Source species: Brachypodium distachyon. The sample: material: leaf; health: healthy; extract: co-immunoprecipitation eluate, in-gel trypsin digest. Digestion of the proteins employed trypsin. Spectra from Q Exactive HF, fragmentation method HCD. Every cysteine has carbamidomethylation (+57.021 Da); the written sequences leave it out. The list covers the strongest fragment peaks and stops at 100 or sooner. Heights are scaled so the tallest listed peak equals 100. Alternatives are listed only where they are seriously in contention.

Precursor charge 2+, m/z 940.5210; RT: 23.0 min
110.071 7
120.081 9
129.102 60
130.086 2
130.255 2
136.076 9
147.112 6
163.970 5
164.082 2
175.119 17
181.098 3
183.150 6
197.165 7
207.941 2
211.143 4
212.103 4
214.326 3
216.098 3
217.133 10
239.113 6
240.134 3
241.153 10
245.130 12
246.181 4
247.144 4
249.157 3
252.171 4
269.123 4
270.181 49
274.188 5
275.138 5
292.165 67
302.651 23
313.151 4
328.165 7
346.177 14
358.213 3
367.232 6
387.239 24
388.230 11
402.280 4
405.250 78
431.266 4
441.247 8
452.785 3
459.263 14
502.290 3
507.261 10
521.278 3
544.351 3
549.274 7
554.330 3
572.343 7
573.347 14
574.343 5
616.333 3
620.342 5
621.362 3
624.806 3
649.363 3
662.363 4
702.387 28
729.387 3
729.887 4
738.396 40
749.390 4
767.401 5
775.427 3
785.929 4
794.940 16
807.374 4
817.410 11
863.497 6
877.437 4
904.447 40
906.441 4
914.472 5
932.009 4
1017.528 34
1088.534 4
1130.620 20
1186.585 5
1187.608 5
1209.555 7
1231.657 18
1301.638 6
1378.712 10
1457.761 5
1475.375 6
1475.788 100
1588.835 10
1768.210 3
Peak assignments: 120.081 [imm. F], 136.076 [imm. Y], 175.119 [y1], 183.150 [LP-CO internal], 211.143 [LP internal], 217.133 [PF-CO internal], 245.130 [PF internal], 274.188 [y2], 275.138 [b2-NH3], 292.165 [b2], 328.165 [PFT-H2O internal], 346.177 [PFT internal], 358.213 [LPF internal], 387.239 [b3-H2O], 388.230 [b3-NH3], 402.280 [y3], 405.250 [b3], 459.263 [LPFT internal], 572.343 [PFTLL internal], 573.347 [y5], 616.333 [y11²⁺], 649.363 [b5], 702.387 [y6], 729.387 [y13-H2O²⁺], 729.887 [y13-NH3²⁺], 738.396 [y13²⁺], 785.929 [y14-H2O²⁺], 794.940 [y14²⁺], 817.410 [y7], 863.497 [b7], 904.447 [y8], 932.009 [p-NH3²⁺], 1017.528 [y9], 1130.620 [y10], 1231.657 [y11], 1378.712 [y12], 1457.761 [y13-H2O], 1475.788 [y13], 1588.835 [b14-H2O]
Sequences that fit:
1) YKLPFTLLSDEGNKVR - 99%
Molecular formula: C86H138N22O25
Explained intensity: 66%
Protein match: thioredoxin-dependent peroxiredoxin (LOC100838766, A0A0Q3H912)
Observed mass: 1879.027 Da
Stretches of unproven order: Y1-K2, G12-N13